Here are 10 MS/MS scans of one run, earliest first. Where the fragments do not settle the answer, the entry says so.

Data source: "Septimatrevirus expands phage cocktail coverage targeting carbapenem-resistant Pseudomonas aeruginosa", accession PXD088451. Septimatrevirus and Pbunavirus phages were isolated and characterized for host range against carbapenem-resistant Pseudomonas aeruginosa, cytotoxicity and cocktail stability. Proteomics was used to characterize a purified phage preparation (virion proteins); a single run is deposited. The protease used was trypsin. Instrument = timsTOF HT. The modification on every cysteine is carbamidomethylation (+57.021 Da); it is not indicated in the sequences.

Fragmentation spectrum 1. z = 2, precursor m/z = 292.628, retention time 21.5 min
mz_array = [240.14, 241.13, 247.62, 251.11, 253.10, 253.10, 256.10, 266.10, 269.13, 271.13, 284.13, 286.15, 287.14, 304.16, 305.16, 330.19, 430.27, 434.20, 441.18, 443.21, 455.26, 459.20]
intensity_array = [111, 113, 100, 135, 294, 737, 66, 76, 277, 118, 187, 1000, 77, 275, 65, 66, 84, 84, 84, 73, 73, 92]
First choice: no reliable match

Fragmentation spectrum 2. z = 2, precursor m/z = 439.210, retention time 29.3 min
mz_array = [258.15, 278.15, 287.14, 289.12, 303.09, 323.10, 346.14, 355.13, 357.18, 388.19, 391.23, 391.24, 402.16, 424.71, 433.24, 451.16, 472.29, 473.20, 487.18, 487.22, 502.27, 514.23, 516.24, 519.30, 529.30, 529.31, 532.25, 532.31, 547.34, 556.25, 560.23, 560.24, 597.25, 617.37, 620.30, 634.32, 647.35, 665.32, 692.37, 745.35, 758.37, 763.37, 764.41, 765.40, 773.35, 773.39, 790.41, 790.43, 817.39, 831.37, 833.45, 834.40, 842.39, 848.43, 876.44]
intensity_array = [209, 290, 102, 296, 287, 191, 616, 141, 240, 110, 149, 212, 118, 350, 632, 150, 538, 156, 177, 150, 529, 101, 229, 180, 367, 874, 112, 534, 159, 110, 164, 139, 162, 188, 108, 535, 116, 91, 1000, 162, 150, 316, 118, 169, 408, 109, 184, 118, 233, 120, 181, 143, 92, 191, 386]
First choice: NEDQLMK [90%]
Elemental formula: C35H60N10O14S
Explained peaks: 634.32 -> y5, 502.27 -> y4-NH3, 763.37 -> y6, 278.15 -> y2, 519.30 -> y4, 487.18 -> b4, 745.35 -> y6-H2O, 391.23 -> y3

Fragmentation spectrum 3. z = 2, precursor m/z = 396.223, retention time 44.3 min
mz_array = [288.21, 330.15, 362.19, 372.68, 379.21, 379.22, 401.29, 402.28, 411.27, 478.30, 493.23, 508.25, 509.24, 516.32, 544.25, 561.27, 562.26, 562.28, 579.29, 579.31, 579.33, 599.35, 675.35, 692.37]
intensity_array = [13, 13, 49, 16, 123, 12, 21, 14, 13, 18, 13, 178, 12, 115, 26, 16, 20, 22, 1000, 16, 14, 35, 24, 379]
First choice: VLAEFGR [90%]
Elemental formula: C36H58N10O10
Explained peaks: 579.29 -> y5, 692.37 -> y6, 508.25 -> y4, 379.21 -> y3, 362.19 -> y3-NH3, 675.35 -> y6-NH3, 562.26 -> y5-NH3, 561.27 -> y5-H2O

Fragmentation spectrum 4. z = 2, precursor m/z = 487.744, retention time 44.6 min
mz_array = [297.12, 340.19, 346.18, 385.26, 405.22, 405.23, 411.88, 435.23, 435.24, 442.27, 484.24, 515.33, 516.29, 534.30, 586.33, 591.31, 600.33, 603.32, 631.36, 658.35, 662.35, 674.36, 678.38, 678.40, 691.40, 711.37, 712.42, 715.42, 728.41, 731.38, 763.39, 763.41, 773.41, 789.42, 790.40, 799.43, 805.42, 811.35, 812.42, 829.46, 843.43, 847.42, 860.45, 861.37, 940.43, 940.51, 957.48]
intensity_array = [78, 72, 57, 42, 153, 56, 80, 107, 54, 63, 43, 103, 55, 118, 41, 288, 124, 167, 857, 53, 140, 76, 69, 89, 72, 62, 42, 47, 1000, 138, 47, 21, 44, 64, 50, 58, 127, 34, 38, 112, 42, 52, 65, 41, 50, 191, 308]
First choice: MDPPVYPR [90%]
Elemental formula: C44H67N11O12S
Explained peaks: 728.41 -> y6, 631.36 -> y5, 534.30 -> y4, 435.23 -> y3, 516.29 -> y4-H2O, 843.43 -> y7

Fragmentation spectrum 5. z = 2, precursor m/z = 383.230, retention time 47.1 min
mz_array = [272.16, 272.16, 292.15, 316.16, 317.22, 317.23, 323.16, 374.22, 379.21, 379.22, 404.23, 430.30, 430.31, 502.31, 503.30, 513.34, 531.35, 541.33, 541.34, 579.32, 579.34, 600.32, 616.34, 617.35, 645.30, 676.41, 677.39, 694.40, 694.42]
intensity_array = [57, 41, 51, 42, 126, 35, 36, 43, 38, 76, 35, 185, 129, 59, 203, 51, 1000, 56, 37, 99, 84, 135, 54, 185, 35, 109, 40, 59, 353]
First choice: AYTLGIK [85%]
Elemental formula: C36H60N8O10
Explained peaks: 531.35 -> y5, 694.42 -> y6, 430.31 -> y4, 317.22 -> y3, 676.41 -> y6-H2O, 272.16 -> int(TLG), 513.34 -> y5-H2O, 374.22 -> prec-H2O++, 677.39 -> y6-NH3

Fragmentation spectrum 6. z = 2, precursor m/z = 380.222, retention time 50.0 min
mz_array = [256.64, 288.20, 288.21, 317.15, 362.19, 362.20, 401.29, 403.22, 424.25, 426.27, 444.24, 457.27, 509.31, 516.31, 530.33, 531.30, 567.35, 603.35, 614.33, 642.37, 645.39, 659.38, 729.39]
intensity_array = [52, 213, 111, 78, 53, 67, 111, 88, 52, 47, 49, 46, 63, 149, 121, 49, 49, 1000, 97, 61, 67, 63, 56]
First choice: GVSLDLR [85%]
Elemental formula: C32H58N10O11
Explained peaks: 603.35 -> y5, 288.20 -> y2, 516.31 -> y4, 403.22 -> y3

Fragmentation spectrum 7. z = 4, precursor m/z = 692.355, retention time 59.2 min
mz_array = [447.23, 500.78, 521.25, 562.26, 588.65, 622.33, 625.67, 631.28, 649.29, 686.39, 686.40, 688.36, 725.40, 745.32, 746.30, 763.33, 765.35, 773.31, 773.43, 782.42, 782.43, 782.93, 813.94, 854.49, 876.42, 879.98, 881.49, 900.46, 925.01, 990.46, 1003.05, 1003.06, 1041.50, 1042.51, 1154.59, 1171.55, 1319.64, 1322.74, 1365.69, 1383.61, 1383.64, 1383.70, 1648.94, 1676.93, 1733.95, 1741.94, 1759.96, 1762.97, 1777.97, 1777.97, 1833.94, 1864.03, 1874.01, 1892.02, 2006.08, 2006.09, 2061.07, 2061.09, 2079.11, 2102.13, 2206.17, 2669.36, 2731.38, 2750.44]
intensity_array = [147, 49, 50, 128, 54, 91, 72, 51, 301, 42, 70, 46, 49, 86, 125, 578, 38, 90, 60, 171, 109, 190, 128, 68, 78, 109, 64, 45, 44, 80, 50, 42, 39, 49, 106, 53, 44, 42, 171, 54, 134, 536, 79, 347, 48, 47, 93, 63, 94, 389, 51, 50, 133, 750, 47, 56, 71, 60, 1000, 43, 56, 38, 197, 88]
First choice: no peptide assigned

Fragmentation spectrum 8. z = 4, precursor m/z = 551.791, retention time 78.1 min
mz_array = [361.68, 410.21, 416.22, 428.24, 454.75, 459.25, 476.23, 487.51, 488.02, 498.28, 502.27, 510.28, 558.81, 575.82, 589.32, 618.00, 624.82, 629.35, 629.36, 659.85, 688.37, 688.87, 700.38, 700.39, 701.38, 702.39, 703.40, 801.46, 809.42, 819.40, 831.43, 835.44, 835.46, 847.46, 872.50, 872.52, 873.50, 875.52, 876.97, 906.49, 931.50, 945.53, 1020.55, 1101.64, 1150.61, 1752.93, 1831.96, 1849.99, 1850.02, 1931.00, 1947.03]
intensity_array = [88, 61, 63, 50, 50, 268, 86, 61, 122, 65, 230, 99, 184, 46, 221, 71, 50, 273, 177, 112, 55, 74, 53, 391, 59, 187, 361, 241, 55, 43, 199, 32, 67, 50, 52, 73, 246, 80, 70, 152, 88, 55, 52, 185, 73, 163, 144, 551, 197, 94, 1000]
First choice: GAEPPGQARPDIAIMAGLFHR [90%]
Elemental formula: C97H154N30O27S
Explained peaks: 1947.03 -> y18, 1849.99 -> y17, 700.39 -> y6, 629.35 -> y5, 459.25 -> y3, 831.43 -> y7, 1752.93 -> y16, 1831.96 -> y17-H2O, 510.28 -> int(PGQAR), 876.97 -> y16++, 416.22 -> y7++, 487.51 -> y18++++

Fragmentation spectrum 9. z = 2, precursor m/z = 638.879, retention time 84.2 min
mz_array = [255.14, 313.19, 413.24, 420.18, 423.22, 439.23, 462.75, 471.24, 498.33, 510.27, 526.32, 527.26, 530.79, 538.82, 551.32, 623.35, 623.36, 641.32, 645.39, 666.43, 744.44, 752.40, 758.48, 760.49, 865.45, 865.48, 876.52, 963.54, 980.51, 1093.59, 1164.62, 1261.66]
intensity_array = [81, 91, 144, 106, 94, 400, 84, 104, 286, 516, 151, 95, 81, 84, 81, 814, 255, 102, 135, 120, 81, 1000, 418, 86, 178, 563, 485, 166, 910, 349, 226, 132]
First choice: no reliable match
A peptide near this m/z would explain some peaks: LALDLEIATYR, charge 2, m/z 639.36; its peaks: 413.24 -> b4, 439.23 -> y3, 510.27 -> y4, 526.32 -> b5, 623.35 -> y5, 752.40 -> y6, 865.48 -> y7, 980.51 -> y8, 1093.59 -> y9, 1164.62 -> y10

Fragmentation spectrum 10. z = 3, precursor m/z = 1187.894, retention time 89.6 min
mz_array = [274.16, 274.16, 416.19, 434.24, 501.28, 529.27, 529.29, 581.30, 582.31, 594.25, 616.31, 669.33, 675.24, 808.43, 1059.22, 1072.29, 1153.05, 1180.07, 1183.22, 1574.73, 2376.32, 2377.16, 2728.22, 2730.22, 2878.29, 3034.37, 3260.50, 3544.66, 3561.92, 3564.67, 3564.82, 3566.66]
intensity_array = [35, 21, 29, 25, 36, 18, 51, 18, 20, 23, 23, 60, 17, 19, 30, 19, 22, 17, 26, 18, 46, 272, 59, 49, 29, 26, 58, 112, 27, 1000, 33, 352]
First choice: no peptide assigned